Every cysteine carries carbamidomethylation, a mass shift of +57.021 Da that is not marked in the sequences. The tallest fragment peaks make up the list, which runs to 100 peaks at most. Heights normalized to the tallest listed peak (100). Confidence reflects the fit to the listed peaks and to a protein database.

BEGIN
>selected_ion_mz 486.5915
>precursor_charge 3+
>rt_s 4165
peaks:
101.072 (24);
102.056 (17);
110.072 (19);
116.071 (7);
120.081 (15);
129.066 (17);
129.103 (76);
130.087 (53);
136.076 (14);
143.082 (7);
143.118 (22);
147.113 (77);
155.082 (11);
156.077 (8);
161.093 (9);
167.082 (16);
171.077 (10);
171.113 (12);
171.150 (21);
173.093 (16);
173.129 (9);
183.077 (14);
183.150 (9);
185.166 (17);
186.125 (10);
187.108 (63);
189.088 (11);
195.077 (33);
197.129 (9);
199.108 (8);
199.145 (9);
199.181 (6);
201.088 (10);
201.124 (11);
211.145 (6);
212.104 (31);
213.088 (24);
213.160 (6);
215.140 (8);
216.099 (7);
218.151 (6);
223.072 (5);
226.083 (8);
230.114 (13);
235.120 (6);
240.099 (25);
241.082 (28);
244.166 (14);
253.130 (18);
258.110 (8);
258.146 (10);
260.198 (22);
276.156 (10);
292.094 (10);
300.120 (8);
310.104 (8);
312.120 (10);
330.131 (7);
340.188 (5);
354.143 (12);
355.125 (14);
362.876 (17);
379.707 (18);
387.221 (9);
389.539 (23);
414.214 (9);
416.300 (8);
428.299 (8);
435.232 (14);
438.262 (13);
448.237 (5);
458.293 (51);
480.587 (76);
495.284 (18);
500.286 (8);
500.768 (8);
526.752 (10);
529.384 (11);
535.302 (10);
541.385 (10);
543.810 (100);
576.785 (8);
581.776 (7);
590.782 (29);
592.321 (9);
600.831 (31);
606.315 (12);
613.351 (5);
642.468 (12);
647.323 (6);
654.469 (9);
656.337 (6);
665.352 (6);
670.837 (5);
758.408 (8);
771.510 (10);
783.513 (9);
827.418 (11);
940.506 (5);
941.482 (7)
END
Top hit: QENPNMRLSQLK
Confidence: 99%
Chemical formula: C60H104N20O20S
Precursor error: +4.8 ppm
Explained intensity: 43%
Protein match: Coiled-coil domain-containing protein 124 (CCDC124, Q96CT7)
Protein positions: 186-197
Protein's organism: Homo sapiens
Observed mass: 1456.753 Da
Order not shown by the fragments: M6-Q10
Matched peaks: {"101.07": "a1+", "102.06": "immonium E", "129.10": "y1-H2O+", "130.09": "y1-NH3+", "147.11": "y1+", "230.11": "a2+", "240.10": "b2-H2O+", "241.08": "b2-NH3+", "258.11": "b2+", "260.20": "y2+", "354.14": "b3-H2O+", "355.13": "b3-NH3+", "362.88": "y9+++", "438.26": "y7++", "480.59": "prec-H2O+++", "495.28": "y8++", "526.75": "b9-H2O++", "535.30": "y9-NH3++", "543.81": "y9++", "590.78": "b10-H2O++", "592.32": "y10-NH3++", "600.83": "y10++", "647.32": "b11-H2O++", "656.34": "b11++", "665.35": "y11++"}

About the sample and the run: Origin (species): Homo sapiens. Sample details: material: colorectal tissue, microdissected cells (FFPE); clinical group: cancer. Digestion was done with trypsin. The fragmentation method was HCD.